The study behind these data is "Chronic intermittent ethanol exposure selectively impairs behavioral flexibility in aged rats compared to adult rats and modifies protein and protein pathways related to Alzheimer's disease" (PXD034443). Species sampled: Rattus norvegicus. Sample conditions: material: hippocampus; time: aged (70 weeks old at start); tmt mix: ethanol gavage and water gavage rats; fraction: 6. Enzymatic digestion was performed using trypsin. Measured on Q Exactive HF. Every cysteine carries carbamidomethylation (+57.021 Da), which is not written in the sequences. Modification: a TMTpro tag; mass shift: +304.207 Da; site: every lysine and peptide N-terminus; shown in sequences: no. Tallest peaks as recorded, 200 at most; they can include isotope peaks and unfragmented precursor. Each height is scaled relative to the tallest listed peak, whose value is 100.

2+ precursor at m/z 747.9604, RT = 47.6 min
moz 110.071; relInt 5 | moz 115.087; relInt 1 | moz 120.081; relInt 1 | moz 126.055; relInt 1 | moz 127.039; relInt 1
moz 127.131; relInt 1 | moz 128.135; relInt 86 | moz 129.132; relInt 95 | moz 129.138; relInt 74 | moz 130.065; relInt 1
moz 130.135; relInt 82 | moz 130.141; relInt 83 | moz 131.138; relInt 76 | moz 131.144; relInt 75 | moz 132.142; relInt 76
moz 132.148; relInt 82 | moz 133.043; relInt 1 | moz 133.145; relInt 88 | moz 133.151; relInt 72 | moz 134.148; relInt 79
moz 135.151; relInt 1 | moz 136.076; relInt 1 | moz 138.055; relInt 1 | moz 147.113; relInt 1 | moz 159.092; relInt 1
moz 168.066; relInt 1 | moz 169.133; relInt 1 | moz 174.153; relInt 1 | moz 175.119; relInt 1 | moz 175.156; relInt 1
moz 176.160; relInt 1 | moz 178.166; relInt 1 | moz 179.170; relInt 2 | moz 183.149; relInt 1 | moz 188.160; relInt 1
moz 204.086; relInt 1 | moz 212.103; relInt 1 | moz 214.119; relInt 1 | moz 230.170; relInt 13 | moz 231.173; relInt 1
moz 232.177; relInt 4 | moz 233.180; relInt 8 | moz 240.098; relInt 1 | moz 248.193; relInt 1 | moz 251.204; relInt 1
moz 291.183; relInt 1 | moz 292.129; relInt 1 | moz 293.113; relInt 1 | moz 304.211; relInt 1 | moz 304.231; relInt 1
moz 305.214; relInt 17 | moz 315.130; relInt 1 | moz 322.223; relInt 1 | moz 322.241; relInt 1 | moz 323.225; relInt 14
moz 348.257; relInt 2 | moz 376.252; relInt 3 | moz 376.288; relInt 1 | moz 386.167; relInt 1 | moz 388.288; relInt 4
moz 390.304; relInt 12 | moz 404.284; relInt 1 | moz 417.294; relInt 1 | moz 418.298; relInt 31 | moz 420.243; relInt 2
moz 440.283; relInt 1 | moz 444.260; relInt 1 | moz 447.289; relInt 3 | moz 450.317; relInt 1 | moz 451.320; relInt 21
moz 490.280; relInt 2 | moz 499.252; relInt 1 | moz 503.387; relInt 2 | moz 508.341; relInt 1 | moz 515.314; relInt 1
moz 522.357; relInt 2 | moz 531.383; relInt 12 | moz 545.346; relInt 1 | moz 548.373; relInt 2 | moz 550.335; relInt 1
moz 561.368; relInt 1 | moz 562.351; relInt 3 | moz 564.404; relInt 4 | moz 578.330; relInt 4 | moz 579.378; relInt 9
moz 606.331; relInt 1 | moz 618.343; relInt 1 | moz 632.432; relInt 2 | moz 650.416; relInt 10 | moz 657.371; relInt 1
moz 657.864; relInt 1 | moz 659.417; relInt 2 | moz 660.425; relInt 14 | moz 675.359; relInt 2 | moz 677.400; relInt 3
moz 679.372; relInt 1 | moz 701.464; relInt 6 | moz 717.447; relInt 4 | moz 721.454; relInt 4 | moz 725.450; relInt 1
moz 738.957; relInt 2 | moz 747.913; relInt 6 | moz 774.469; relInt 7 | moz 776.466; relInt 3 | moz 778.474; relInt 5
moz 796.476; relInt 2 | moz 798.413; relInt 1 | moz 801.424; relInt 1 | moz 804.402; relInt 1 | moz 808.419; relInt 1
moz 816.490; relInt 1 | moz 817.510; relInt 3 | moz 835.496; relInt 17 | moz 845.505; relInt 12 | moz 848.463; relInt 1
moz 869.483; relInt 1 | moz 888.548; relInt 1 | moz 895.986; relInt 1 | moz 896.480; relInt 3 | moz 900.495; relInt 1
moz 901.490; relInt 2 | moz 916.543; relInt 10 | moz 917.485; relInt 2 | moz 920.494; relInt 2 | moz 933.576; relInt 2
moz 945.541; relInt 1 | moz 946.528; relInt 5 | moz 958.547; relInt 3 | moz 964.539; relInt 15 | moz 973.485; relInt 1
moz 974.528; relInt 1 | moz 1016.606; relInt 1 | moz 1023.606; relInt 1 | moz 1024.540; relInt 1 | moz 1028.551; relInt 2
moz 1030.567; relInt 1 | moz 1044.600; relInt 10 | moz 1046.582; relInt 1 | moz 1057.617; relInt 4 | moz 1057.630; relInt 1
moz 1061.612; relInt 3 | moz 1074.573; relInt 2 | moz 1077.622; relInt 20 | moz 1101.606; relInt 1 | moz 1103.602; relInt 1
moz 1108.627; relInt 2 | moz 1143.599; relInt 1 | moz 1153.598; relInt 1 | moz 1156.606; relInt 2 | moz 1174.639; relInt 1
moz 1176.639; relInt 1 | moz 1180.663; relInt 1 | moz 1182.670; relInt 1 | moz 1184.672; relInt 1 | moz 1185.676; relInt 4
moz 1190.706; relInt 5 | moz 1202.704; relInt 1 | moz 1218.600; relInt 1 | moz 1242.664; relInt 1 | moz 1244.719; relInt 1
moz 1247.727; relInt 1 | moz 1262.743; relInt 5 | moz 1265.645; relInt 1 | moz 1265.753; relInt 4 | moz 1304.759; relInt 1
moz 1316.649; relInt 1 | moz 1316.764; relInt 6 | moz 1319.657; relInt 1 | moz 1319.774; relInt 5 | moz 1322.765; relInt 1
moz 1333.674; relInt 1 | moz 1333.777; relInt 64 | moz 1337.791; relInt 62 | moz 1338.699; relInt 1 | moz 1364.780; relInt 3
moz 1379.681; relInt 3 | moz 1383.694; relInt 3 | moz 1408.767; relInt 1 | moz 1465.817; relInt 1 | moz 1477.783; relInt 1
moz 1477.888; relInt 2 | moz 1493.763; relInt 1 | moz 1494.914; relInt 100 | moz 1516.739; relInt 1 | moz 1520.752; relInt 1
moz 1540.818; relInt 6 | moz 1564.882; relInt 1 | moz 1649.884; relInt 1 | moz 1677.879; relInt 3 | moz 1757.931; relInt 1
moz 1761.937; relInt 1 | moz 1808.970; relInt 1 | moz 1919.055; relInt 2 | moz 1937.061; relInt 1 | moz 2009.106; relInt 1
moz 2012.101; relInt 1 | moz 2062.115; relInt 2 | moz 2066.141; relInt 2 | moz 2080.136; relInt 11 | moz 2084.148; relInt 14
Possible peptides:
1. IIEGGAAQK (0.99)
Modified residues: only the fixed ones | Theoretical neutral mass: 1493.9063 Da | Error: -0.0 ppm | Intensity explained: 76% | Bonds covered: 8 of 8 | Order not shown by the fragments: none
Labelled peaks: 451.320 -> y1; 579.378 -> y2; 650.416 -> y3; 721.454 -> y4; 778.474 -> y5; 835.496 -> y6; 964.539 -> y7; 1077.622 -> y8; 418.298 -> b1; 531.383 -> b2; 660.425 -> b3; 717.447 -> b4; 774.469 -> b5; 845.505 -> b6; 916.543 -> b7; 1044.600 -> b8; 561.368 -> y2-H2O; 562.351 -> y2-NH3; 946.528 -> y7-H2O; 390.304 -> a1; 503.387 -> a2; 632.432 -> a3; 817.510 -> a6; 888.548 -> a7; 1016.606 -> a8; 738.957 -> precursor-H2O++; 1494.914 -> precursor; 315.130 -> int. EGGA; 305.214 -> intact tag; 127.131 -> reporter ion; 128.135 -> reporter ion; 129.132 -> reporter ion; 129.138 -> reporter ion; 130.135 -> reporter ion; 130.141 -> reporter ion; 131.138 -> reporter ion; 131.144 -> reporter ion; 132.142 -> reporter ion; 132.148 -> reporter ion; 133.145 -> reporter ion; 133.151 -> reporter ion; 134.148 -> reporter ion; 135.151 -> reporter ion